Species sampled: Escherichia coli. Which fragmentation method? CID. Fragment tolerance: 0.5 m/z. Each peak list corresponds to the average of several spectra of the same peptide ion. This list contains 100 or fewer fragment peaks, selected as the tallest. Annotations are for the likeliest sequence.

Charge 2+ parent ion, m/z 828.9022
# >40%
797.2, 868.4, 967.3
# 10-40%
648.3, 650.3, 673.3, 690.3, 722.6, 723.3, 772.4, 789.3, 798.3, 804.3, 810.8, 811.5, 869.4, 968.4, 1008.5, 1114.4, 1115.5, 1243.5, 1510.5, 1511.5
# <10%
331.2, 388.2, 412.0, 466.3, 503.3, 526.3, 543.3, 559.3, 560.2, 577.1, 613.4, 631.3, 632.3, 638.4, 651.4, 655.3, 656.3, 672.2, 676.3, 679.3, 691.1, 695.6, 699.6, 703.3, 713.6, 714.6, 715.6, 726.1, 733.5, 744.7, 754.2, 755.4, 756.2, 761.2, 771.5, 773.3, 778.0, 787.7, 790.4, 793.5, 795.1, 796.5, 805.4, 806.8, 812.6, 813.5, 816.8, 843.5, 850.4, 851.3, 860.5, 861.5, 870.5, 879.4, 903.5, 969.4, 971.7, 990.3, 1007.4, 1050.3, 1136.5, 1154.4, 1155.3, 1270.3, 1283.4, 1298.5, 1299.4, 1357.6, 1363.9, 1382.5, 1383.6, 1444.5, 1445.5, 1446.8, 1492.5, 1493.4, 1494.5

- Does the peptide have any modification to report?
  Yes, it carries oxidation on M9 and oxidation on M10.

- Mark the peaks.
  [(388.2, "y3 +LQK"), (503.3, "y4 +D"), (650.3, "y5 +M[Oxidation]"), (797.2, "y6 +M[Oxidation]"), (868.4, "y7 +A"), (967.3, "y8 +V"), (1114.4, "y9 +F"), (1243.5, "y10 +E"), (1357.6, "y11 +N"), (1444.5, "y12 +S"), (722.6, "y12++"), (543.3, "b5"), (690.3, "b6 +F"), (789.3, "b7 +V"), (860.5, "b8 +A"), (1007.4, "b9 +M[Oxidation]"), (1154.4, "b10 +M[Oxidation]"), (1382.5, "b12 +DL"), (1510.5, "b13 +Q"), (526.3, "b5-NH3"), (672.2, "b6-H2O"), (673.3, "b6-NH3"), (990.3, "b9-NH3"), (1136.5, "b10-H2O"), (1492.5, "b13-H2O"), (772.4, "b7-NH3 or y13++"), (651.4, "y5 isotope"), (790.4, "b7 isotope"), (798.3, "y6 isotope"), (861.5, "b8 isotope"), (869.4, "y7 isotope"), (968.4, "y8 isotope"), (1115.5, "y9 isotope"), (1383.6, "b12 isotope"), (1445.5, "y12 isotope"), (1511.5, "b13 isotope")]

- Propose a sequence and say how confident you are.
  LVSNEFVAM[Oxidation]M[Oxidation]DLQK (prob. 0.99)